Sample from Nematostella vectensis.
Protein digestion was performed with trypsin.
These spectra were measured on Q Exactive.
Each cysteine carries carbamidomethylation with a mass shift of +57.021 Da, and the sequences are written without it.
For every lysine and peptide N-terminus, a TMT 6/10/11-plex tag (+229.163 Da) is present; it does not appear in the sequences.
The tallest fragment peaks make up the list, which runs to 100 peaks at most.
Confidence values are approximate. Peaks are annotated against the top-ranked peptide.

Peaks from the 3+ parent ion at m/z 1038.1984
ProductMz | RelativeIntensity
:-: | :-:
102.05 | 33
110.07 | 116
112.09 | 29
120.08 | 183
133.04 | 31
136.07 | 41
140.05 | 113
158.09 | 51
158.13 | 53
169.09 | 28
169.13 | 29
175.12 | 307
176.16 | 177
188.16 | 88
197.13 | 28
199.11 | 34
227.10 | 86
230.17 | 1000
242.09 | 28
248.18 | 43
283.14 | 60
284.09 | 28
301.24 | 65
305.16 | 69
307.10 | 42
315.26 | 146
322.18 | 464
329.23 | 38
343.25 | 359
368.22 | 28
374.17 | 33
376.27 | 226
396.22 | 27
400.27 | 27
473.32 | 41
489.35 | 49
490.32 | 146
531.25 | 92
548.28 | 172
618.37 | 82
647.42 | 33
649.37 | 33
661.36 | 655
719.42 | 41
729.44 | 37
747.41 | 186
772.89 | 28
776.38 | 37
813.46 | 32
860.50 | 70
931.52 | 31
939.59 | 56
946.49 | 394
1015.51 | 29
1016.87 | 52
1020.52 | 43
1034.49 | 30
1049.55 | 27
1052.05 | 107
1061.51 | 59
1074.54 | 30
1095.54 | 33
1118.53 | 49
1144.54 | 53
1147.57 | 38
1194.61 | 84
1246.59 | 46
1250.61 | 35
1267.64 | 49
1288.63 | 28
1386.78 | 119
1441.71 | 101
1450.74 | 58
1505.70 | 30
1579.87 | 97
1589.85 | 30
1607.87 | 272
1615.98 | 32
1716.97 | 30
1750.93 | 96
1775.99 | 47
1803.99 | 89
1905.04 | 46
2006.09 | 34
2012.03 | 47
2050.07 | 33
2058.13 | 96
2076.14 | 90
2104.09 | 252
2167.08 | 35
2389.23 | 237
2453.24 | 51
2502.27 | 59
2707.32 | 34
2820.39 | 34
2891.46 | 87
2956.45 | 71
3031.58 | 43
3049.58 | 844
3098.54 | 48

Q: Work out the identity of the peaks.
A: 175.12 (y1) | 322.18 (y2) | 548.28 (y4) | 661.36 (y5) | 776.38 (y6) | 946.49 (y8) | 1061.51 (y9) | 1505.70 (y13) | 343.25 (b1) | 490.32 (b2) | 618.37 (b3) | 747.41 (b4) | 860.50 (b5) | 1020.52 (b6) | 1250.61 (b8) | 1607.87 (b9) | 1803.99 (b11) | 1905.04 (b12) | 2167.08 (b14) | 158.09 (y1-NH3) | 305.16 (y2-NH3) | 531.25 (y4-NH3) | 1144.54 (y10-CH4SO) | 1441.71 (y13-CH4SO) | 1118.53 (y17-NH3++) | 1589.85 (b9-H2O) | 315.26 (a1) | 719.42 (a4) | 1579.87 (a9) | 1775.99 (a11) | 1016.87 (precursor-CH4SO+++) | 374.17 (int(PEF)) | 102.05 (imm. E) | 112.09 (imm. R-NH3) | 120.08 (imm. F) | 133.04 (imm. C(cam)) | 230.17 (cleaved tag)

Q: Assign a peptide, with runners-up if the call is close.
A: LFQEICETKPVTM[Oxidation]DGLDIPEFR (prob. 99%)

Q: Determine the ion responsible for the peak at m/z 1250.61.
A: That's b8 at m/z 1250.61, in other words the first 8 residues (LFQEICET), charge 1+.

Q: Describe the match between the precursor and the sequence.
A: With a calculated m/z of 1038.2082, the error comes to -9.4 ppm.